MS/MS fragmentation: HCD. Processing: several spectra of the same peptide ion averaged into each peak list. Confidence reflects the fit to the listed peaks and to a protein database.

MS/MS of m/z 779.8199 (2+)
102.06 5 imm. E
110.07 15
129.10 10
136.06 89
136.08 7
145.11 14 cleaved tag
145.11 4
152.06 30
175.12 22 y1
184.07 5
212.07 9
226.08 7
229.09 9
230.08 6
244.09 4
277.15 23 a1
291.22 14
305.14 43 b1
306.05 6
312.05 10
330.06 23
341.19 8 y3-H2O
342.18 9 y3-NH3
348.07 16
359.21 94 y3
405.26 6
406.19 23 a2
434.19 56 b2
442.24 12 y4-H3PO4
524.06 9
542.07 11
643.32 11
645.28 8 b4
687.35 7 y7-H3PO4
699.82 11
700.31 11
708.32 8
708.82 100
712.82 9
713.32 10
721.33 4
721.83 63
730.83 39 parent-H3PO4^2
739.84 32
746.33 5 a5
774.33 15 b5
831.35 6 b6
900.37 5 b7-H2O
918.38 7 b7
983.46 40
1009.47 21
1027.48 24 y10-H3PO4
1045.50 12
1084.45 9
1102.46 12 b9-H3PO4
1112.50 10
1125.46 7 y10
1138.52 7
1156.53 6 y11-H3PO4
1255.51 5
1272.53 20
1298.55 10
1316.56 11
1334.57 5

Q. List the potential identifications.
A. (+144.10)-C(+57.02)EPNEGSTT(+79.97)PSR
Probability correct: 0.95

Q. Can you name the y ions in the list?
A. y1, y3 and y10.